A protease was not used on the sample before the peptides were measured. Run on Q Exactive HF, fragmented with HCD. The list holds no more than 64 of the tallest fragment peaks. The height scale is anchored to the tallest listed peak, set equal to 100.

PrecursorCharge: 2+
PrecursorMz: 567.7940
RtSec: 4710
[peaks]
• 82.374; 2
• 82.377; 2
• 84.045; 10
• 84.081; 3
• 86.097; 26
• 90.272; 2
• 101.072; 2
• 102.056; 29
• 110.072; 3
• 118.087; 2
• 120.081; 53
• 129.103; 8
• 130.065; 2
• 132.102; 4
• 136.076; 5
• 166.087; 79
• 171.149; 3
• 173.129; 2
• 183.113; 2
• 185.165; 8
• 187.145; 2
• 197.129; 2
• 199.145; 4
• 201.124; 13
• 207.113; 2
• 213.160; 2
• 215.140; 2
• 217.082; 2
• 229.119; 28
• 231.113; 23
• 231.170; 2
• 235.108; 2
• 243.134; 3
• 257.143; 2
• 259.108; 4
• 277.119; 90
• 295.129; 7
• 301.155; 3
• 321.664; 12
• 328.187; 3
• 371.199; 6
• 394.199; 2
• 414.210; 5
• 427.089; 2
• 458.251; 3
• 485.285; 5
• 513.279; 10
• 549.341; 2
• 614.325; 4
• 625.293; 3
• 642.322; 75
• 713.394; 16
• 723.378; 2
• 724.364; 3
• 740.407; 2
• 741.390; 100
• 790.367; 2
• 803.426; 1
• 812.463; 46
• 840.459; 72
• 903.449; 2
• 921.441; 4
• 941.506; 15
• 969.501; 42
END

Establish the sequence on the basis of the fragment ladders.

Converting the precursor at m/z 567.7940 (2+) to neutral mass gives 1133.573 Da.

y ions: C-terminus first, starting mass water plus a proton (19.018):
y1 166.087: +147.069 = F
y2 295.129: +129.042 = E
y3 394.199: +99.070 = V
The whole peptide (MH+) lies 740.38 above the last y ion, matching a gap (residues unknown)

b ions in order from the N-terminus, measured from a proton (1.007):
b(n) 414.210: +413.203 = a gap (residues unknown)
b(n) 513.279: +99.069 = V
b(n) 642.322: +129.043 = E
b(n) 741.390: +99.068 = V
b(n) 840.459: +99.069 = V
b(n) 969.501: +129.042 = E
Remaining mass between the last b ion and MH+ - H2O: 147.07 = F

Together the steps give {413.203}VEVVEF, with each open stretch written as its mass.

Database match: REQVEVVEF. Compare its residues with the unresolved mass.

413.203 = REQ (calculated 413.202)
Total: 1133.572 Da calculated, 1133.573 Da from the precursor.

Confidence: 0.99
Peaks accounted for:
84.045	E-18 immonium
101.072	Q immonium
102.056	E immonium
120.081	F immonium
166.087	y(1)
171.149	int. VV-28
199.145	int. VV
201.124	int. VE-28
229.119	int. VE
257.143	b(4)^2+
277.119	y(2)-18
295.129	y(2)
321.664	b(5)^2+
328.187	int. VEV
371.199	b(6)^2+
394.199	y(3)
414.210	b(3)
485.285	a(4)
513.279	b(4)
614.325	a(5)
625.293	b(5)-17
642.322	b(5)
713.394	a(6)
723.378	b(6)-18
724.364	b(6)-17
741.390	b(6)
812.463	a(7)
840.459	b(7)
941.506	a(8)
969.501	b(8)